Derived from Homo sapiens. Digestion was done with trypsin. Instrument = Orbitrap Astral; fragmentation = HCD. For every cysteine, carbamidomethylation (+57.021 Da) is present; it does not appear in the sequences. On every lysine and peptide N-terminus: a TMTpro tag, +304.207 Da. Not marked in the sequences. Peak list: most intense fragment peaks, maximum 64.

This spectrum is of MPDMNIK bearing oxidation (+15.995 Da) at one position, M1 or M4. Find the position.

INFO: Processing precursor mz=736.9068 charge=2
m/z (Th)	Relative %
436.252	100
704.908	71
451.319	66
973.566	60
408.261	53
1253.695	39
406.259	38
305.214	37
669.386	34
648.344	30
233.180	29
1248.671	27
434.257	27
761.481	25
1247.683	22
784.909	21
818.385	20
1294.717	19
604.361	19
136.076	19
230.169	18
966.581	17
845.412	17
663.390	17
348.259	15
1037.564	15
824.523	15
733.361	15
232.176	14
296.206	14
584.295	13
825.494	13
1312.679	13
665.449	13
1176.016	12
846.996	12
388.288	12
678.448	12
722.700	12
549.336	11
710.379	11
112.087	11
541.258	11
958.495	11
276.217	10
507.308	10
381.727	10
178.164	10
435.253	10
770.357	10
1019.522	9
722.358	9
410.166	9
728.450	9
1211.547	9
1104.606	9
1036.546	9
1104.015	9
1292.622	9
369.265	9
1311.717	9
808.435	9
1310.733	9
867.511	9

Assigned site M4: MPDM(+15.99)NIK. b1 at 436.252, b3 at 648.344 and y6 at 1037.564: consistent with M4, not with M1.

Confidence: 0.95
Identified fragments:
305.214	whole tag
408.261	a1
436.252	b1
451.319	y1
648.344	b3
678.448	y3
704.908	prec-CH4SO(2+)
761.481	y4-CH4SO
825.494	y4
845.412	b5-CH4SO
958.495	b6-CH4SO
973.566	y6-CH4SO
1037.564	y6